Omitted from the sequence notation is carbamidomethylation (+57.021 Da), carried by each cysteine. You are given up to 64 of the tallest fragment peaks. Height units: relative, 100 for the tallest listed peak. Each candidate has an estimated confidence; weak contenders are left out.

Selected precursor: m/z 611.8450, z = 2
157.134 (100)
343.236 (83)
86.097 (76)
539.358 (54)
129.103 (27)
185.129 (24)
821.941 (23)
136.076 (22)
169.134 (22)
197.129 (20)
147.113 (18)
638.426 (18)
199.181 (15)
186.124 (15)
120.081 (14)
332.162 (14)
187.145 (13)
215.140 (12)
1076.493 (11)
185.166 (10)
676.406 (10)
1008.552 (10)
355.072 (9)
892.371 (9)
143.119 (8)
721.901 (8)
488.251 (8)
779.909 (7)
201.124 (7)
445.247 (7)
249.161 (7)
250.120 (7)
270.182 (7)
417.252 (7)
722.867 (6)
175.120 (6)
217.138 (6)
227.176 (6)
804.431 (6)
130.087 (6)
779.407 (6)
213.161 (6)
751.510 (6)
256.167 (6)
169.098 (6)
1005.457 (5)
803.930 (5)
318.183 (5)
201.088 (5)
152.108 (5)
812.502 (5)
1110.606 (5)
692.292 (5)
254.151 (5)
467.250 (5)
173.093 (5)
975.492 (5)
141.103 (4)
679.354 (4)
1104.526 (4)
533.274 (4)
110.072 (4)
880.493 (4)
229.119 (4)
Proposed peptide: ITGAGFPVYLGK (confidence 90%)
Modifications: none; Calculated mass: 1221.6758 Da; Error: -0.3 ppm; Bond coverage: 4 of 11; Order taken from the database: I1-T2, G3-A4, G5-F6, P7-G11
Annotation: 147.113 is y1 | 676.406 is y6 | 880.493 is y8 | 1008.552 is y10 | 215.140 is b2 | 129.103 is y1-H2O | 130.087 is y1-NH3 | 186.124 is y2-H2O | 197.129 is b2-H2O | 254.151 is b3-H2O | 187.145 is a2 | 86.097 is imm(L/I) | 120.081 is imm(F) | 136.076 is imm(Y)

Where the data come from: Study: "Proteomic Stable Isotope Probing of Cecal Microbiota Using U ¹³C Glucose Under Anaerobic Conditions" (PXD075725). The sample: organism: mouse cecal microbiota; treatment: 100% U-13C glucose labelling; medium: deoxygenated M9 medium with 0.3 g/L sodium thioglycolate; setting: anaerobic incubation. Digestion of the proteins employed trypsin. Acquired on Orbitrap Fusion Lumos with HCD.